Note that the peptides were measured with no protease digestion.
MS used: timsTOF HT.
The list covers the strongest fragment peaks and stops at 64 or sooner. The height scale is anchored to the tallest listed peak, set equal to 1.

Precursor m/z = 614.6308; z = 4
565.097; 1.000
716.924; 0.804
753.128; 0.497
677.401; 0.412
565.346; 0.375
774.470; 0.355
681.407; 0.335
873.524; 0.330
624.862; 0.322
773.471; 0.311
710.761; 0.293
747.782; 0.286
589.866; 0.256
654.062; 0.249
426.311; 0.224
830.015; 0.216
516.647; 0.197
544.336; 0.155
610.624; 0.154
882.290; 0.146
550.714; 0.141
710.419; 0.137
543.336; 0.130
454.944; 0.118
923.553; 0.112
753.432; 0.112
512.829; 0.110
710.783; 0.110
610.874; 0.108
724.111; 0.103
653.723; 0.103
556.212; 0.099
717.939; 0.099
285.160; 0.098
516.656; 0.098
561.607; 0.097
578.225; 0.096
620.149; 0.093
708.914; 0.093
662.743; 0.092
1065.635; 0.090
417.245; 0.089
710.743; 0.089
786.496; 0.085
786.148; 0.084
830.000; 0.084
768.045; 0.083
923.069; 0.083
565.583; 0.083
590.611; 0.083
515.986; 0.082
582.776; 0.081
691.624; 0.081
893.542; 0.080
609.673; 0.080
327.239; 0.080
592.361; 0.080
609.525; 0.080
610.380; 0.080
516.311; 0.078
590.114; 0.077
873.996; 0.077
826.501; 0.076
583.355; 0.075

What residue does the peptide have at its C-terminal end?
The residue is serine (S).

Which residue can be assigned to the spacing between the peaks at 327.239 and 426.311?
With a residue mass of 99.068, valine (V) matches the gap of 99.072.

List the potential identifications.
- VVKVANVSLLALYKGKKERPRS (high)

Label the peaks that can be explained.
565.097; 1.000 y20++++
716.924; 0.804 y12++
753.128; 0.497 y20+++
677.401; 0.412 y18+++
565.346; 0.375 y20++++ isotope
774.470; 0.355 unknown
681.407; 0.335 y11++
873.524; 0.330 y15++
624.862; 0.322 y10++
773.471; 0.311 y13++
710.761; 0.293 unknown
747.782; 0.286 unknown
589.866; 0.256 y21++++
654.062; 0.249 unknown
426.311; 0.224 b4
830.015; 0.216 unknown
516.647; 0.197 unknown
544.336; 0.155 unknown
610.624; 0.154 unknown
882.290; 0.146 unknown
550.714; 0.141 unknown
710.419; 0.137 y19+++
543.336; 0.130 y9++
454.944; 0.118 unknown
923.553; 0.112 unknown
753.432; 0.112 unknown
512.829; 0.110 unknown
710.783; 0.110 unknown
610.874; 0.108 unknown
724.111; 0.103 unknown
653.723; 0.103 y17+++
556.212; 0.099 unknown
717.939; 0.099 unknown
285.160; 0.098 unknown
516.656; 0.098 unknown
561.607; 0.097 unknown
578.225; 0.096 unknown
620.149; 0.093 unknown
708.914; 0.093 unknown
662.743; 0.092 unknown
1065.635; 0.090 unknown
417.245; 0.089 unknown
710.743; 0.089 unknown
786.496; 0.085 unknown
786.148; 0.084 y21+++
830.000; 0.084 y14++
768.045; 0.083 unknown
923.069; 0.083 y16++
565.583; 0.083 unknown
590.611; 0.083 unknown
515.986; 0.082 y13+++
582.776; 0.081 unknown
691.624; 0.081 unknown
893.542; 0.080 b9-NH3
609.673; 0.080 unknown
327.239; 0.080 b3
592.361; 0.080 unknown
609.525; 0.080 unknown
610.380; 0.080 p-NH3++++
516.311; 0.078 unknown
590.114; 0.077 y21++++ isotope
873.996; 0.077 unknown
826.501; 0.076 unknown
583.355; 0.075 unknown